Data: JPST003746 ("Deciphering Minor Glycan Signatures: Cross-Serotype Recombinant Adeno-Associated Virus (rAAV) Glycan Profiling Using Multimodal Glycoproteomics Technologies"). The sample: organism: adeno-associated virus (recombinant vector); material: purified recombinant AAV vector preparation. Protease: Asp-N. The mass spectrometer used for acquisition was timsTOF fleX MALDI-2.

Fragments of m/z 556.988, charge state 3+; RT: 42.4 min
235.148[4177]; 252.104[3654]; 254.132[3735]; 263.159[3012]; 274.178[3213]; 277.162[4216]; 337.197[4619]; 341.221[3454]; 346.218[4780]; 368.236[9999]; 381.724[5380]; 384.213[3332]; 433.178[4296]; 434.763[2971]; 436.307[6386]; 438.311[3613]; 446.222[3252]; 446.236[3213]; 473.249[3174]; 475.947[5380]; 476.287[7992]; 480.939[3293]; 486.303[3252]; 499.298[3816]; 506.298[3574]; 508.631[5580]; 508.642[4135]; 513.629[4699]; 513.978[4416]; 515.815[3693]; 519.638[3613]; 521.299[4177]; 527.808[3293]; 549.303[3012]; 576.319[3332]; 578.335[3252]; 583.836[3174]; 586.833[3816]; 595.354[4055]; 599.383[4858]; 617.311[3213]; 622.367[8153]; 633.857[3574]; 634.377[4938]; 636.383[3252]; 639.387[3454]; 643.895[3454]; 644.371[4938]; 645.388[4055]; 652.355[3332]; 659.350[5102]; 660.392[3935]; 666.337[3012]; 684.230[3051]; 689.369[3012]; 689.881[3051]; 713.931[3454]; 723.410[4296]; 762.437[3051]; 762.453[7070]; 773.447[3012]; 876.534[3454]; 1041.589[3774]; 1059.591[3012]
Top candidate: EPRPIGTRYLTRPL
Chance of being right: 85%
Precursor neutral mass: 1667.942 Da; Order taken from the database: P2-R3, I5-R8, T11-L14
Fragment matches: 486.303: y4+; 599.383: y5+; 762.453: y6+; 381.724: y6++; 595.354: y10++; 643.895: y11++; 513.978: y13+++; 368.236: y3-NH3+; 1059.591: y9-NH3+; 586.833: y10-NH3++; 576.319: b5-NH3+; 633.857: b11-H2O++